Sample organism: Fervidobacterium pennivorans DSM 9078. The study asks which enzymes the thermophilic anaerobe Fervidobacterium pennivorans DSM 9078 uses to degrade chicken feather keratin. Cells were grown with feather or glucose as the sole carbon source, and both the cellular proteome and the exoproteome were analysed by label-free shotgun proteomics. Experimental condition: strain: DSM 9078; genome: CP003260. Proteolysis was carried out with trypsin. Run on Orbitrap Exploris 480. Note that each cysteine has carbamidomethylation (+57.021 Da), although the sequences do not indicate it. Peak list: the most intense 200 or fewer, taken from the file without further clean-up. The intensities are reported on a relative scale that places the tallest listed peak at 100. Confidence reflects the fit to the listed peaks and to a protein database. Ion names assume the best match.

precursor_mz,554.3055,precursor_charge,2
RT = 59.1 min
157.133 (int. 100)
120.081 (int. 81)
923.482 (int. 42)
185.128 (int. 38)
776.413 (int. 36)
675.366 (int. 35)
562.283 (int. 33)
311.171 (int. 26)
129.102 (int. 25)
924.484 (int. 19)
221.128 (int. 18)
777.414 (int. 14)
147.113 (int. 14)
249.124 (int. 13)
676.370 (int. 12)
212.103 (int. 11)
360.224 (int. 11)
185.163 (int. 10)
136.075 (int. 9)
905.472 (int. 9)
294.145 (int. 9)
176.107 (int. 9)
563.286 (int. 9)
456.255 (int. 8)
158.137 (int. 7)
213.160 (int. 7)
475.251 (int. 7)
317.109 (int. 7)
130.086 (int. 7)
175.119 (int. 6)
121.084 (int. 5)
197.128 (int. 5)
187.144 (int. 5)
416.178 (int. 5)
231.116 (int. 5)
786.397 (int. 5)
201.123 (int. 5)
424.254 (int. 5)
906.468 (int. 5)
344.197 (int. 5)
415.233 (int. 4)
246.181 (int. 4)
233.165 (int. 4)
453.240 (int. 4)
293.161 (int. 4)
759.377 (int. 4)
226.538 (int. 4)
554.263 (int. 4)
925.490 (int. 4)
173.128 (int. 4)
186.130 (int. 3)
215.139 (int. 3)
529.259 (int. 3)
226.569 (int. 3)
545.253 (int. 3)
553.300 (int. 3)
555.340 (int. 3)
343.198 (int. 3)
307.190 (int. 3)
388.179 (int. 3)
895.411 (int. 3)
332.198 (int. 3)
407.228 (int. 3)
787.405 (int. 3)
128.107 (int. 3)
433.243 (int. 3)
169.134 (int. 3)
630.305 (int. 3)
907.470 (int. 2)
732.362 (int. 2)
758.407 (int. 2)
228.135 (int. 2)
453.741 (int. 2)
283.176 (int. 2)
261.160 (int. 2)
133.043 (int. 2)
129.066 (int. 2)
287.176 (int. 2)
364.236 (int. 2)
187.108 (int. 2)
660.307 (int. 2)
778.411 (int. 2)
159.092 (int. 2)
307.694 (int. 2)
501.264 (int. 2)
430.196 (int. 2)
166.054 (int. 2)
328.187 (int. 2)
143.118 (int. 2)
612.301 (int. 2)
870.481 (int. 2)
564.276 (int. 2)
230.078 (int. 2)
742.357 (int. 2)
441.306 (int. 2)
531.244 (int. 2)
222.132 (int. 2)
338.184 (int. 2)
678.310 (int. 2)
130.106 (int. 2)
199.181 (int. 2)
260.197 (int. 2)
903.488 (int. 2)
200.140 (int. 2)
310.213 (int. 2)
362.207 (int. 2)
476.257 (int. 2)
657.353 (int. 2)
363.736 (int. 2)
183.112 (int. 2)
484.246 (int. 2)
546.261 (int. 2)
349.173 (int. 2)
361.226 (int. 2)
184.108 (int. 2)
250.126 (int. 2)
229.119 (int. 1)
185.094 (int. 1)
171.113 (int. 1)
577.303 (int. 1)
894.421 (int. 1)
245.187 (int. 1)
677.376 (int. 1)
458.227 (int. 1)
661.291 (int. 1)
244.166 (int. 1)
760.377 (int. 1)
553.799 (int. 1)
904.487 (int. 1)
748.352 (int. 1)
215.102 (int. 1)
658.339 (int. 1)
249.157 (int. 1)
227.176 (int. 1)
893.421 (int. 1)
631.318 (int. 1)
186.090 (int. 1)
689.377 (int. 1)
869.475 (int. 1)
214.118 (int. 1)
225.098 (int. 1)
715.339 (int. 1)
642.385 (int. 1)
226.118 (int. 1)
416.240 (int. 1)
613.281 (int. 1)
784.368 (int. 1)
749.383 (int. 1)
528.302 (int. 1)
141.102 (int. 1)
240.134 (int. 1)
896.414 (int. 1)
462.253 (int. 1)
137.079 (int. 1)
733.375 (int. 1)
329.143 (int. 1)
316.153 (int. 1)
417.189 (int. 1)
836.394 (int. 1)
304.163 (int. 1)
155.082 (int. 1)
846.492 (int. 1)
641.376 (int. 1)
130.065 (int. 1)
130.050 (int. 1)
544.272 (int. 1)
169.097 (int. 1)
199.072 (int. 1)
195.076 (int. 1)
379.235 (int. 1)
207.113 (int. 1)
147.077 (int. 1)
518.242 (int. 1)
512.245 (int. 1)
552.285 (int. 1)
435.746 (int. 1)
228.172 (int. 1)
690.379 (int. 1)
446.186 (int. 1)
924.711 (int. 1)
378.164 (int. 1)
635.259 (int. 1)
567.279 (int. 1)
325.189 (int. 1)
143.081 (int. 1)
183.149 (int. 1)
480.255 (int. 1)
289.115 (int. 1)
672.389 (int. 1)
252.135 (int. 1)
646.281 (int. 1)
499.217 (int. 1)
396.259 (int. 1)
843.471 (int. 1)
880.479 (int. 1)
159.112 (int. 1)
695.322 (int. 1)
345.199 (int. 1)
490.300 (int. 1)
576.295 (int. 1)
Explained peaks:
120.081 → immonium F
121.084 → immonium F isotope
129.102 → y1-H2O
130.086 → y1-NH3
147.113 → y1
157.133 → a2
158.137 → a2 isotope
173.128 → int(IS-CO)
183.112 → int(IS-H2O)
185.128 → b2
186.130 → b2 isotope
187.144 → int(TI-CO)
197.128 → int(TI-H2O)
201.123 → int(IS)
214.118 → int(NV)
215.139 → int(TI)
221.128 → int(FT-CO)
222.132 → int(FT-CO) isotope
228.172 → y2-H2O
230.078 → int(DN)
233.165 → int(IF-CO)
246.181 → y2
249.124 → int(FT)
250.126 → int(FT) isotope
261.160 → int(IF)
317.109 → int(SDN)
329.143 → int(DNV)
332.198 → b3
338.184 → y6(2+)
343.198 → y3-NH3
344.197 → int(IFT-H2O)
345.199 → int(IFT-H2O) isotope
360.224 → y3
361.226 → y3 isotope
362.207 → int(IFT)
415.233 → b4-H2O
416.178 → int(SDNV)
416.240 → b4-H2O isotope
430.196 → int(ISDN)
433.243 → b4
453.240 → y8-H2O(2+)
453.741 → y8-H2O(2+) isotope
458.227 → y4-NH3
475.251 → y4
476.257 → y4 isotope
544.272 → y5-H2O
545.253 → y5-NH3
546.261 → y5-NH3 isotope
562.283 → y5
563.286 → y5 isotope
657.353 → y6-H2O
658.339 → y6-NH3
675.366 → y6
676.370 → y6 isotope
677.376 → y6 2nd isotope
758.407 → y7-H2O
776.413 → y7
777.414 → y7 isotope
778.411 → y7 2nd isotope
905.472 → y8-H2O
906.468 → y8-H2O isotope
907.470 → y8-H2O 2nd isotope
923.482 → y8
924.484 → y8 isotope
925.490 → y8 2nd isotope
Candidates, best first:
1. AIFTISDNVK: almost certain
Formula: C50H82N12O16
Calculated monoisotopic mass: 1106.5972 Da
Intensity explained: 68%
Cleavages seen: 8 of 9
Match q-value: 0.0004
Taxon: Fervidobacterium pennivorans
Measured neutral mass: 1106.596 Da